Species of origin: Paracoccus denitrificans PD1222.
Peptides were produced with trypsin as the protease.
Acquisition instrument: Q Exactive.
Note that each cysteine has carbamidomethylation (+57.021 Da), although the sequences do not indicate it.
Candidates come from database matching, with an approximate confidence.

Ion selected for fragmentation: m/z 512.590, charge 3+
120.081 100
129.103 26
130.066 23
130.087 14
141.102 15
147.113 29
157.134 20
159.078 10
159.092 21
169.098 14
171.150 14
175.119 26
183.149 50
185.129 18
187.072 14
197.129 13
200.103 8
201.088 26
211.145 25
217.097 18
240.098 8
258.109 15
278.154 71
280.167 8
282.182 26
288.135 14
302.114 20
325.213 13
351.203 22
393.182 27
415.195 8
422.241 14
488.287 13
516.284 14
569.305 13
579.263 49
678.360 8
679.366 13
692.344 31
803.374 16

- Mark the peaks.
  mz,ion
147.113,y1+ +K
278.154,y2+ +M
393.182,y3+ +D
579.263,y4+ +W
692.344,y5+ +I
516.284,b5+
129.103,y1-H2O+
130.087,y1-NH3+
803.374,y6-NH3+
217.097,b2-H2O+
288.135,b3-H2O+
569.305,b6-H2O+
488.287,a5+
141.102,int(AP-CO)
157.134,int(IA-CO)
159.078,int(SA)
169.098,int(AP)
183.149,int(PI-CO)
185.129,int(IA)
201.088,int(AE)
211.145,int(PI)
240.098,int(EQ-H2O)
258.109,int(EQ)
282.182,int(API)
302.114,int(WD)
120.081,imm(F)
159.092,imm(W)

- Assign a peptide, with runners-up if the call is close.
  FSAPIAEQIWDMK
Estimated confidence: confident, 99%

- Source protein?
  Vitamin B12-dependent ribonucleotide reductase (Pden_0951, A1B0L8), residues 4 to 16.